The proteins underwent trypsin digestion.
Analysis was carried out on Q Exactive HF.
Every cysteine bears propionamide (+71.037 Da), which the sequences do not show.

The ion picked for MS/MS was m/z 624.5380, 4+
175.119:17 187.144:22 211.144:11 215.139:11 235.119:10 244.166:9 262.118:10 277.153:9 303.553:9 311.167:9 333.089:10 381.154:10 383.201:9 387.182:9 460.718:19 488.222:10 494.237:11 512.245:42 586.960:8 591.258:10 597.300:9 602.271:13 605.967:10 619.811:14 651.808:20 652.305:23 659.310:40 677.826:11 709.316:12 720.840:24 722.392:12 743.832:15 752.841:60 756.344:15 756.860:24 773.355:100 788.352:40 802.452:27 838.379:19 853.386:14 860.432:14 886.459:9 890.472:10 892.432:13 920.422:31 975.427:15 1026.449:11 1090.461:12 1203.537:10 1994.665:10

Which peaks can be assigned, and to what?
652.305 -> y5, 838.379 -> y6, 975.427 -> y7, 488.222 -> y7++, 1090.461 -> y8, 1203.537 -> y9, 602.271 -> y9++, 651.808 -> y10++, 709.316 -> y11++, 752.841 -> y12++, 788.352 -> y13++, 383.201 -> b3, 512.245 -> b4, 659.310 -> b5, 773.355 -> b6, 387.182 -> b6++, 920.422 -> b7, 460.718 -> b7++, 619.811 -> y10-CH4SO++, 720.840 -> y12-CH4SO++, 743.832 -> y12-H2O++, 853.386 -> y14-NH3++, 494.237 -> b4-H2O, 756.344 -> b6-NH3, 892.432 -> a7, 262.118 -> internal FN

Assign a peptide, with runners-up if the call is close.
RPEEFNFASDVLDHWTQM[Oxidation]EK (prob. 0.98)

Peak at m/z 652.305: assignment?
The peak at m/z 652.305 is the ion y5, which here means the last 5 residues (TQMEK), charge 1+.

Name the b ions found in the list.
b3, b4, b5, b6 and b7.